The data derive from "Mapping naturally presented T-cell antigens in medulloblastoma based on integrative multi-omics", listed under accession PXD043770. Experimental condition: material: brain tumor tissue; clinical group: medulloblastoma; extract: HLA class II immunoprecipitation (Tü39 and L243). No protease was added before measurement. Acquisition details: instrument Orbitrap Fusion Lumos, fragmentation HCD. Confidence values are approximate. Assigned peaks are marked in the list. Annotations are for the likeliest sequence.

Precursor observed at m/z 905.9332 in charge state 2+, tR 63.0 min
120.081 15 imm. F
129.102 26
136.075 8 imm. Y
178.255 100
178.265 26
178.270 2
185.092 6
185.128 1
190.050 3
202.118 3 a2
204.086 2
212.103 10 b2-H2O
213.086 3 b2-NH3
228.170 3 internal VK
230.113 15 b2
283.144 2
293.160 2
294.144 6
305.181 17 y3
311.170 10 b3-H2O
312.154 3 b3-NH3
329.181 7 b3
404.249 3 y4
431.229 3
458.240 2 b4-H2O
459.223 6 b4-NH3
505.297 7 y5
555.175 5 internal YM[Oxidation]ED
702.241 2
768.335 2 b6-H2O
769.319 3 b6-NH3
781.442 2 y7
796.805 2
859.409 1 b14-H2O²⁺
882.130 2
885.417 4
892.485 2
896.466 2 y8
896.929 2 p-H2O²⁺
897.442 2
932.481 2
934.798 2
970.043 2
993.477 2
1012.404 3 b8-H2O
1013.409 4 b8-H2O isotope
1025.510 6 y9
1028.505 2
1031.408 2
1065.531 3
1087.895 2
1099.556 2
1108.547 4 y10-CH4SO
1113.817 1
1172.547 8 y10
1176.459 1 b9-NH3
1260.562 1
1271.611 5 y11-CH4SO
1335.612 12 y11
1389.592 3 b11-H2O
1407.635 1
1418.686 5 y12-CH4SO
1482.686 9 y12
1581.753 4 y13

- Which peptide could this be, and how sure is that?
  * QTVFYM[Oxidation]EDYLTVKTG (very high)

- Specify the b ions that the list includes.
  b2 and b3.